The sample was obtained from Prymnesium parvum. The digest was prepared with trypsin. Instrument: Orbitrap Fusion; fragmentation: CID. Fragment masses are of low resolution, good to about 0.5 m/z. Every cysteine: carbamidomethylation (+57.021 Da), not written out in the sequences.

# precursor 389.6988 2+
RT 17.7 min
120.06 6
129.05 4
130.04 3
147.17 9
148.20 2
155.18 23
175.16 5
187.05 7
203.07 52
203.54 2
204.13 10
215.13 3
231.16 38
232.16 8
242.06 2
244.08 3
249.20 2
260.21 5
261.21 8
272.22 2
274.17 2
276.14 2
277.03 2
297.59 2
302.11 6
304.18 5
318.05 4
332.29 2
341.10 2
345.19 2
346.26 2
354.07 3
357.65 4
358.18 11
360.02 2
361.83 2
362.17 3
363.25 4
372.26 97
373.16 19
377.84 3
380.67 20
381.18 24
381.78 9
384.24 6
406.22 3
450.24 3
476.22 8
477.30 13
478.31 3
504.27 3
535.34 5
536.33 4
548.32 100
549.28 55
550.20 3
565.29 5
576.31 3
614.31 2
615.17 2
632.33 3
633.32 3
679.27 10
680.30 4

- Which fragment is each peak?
  y5 = 548.32 | a2 = 203.07 | b2 = 231.16 | precursor-H2O²⁺ = 380.67 | y4 = 477.30 | y6 = 679.27 | y1 = 147.17 | b3 = 302.11 | y6 13C = 680.30 | b6 = 632.33 | b5 = 504.27 | y3 = 406.22 | y4 13C = 478.31 | b6-H2O = 614.31 | a3 = 274.17

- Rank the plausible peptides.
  {"VMAAMQK": "very high, 99%"}